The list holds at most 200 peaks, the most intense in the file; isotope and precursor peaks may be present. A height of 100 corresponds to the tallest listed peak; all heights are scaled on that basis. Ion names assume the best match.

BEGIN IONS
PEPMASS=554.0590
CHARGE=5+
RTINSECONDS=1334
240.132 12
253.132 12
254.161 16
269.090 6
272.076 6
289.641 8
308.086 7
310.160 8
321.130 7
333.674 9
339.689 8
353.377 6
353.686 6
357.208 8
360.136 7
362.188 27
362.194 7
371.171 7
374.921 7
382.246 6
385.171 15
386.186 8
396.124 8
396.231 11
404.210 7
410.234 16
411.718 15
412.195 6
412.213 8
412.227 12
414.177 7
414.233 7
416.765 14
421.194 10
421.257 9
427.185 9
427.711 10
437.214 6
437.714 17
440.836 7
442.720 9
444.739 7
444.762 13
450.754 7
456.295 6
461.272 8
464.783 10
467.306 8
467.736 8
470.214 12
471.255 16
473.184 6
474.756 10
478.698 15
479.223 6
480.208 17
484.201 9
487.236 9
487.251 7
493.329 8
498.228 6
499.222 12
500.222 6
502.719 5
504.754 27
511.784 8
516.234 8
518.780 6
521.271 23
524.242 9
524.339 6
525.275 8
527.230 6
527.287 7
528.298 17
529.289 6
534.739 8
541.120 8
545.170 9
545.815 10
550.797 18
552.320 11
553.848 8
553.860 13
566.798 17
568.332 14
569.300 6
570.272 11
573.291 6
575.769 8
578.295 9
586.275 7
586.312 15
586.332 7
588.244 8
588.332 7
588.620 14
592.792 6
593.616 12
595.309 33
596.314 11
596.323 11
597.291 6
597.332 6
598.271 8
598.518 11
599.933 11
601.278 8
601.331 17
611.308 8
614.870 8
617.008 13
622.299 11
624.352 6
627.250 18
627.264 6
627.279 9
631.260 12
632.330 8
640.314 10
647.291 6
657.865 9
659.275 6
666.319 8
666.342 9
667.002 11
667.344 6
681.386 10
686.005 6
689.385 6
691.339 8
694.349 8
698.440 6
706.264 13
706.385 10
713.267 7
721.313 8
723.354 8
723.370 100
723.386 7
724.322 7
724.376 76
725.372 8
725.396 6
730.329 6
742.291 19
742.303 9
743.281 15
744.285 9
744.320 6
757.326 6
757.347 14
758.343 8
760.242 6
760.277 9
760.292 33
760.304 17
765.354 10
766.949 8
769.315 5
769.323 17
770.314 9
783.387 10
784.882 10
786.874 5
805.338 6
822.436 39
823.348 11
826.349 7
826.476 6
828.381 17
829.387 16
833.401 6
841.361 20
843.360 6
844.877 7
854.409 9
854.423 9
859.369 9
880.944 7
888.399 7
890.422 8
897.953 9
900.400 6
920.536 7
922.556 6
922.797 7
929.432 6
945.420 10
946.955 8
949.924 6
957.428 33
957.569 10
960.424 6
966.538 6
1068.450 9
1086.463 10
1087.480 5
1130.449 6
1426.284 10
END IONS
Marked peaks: 723.370: y6+ | 724.376: y6+ isotope | 822.436: y7+ | 595.309: y4+ | 362.188: y6++ | 504.754: y9++ | 841.361: b7-H2O+ | 742.291: b6-H2O+ | 627.250: b5-H2O+ | 760.304: b6+ | 743.281: b6-NH3+ | 411.718: y7++ | 253.132: y2+ | 593.616: y16+++ | 823.348: b14++ | 596.314: y4+ isotope | 1086.463: b20++ | 854.409: y15++ | 333.674: y5++ | 666.342: y5+ | 859.369: b7+ | 578.295: y4-NH3+ | 744.285: b6-NH3+ isotope | 289.641: y4-NH3++ | 516.234: b4+ | 467.736: y8-NH3++ | 498.228: b4-H2O+ | 757.326: b13-NH3++ | 659.275: b11++ | 473.184: EEDV internal | 667.344: y5+ isotope
Ranking:
  EEKEEDVEAEERGDLGEVGAWRPH (0.99)
Molecular formula: C116H176N34O45 | Monoisotopic mass: 2765.2529 Da | Precursor mass error: +2.1 ppm | Organism: Mus musculus | Order not fixed by the main ion series: E1-E4, E5-D6, R12-D14, G16-E17, W21-R22, P23-H24

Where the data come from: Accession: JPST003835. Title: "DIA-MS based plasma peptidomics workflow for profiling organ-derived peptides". Derived from Mus musculus. Sample conditions: material: hippocampus; extract: endogenous peptide extract. Prep note: protease digestion skipped. Run on timsTOF HT.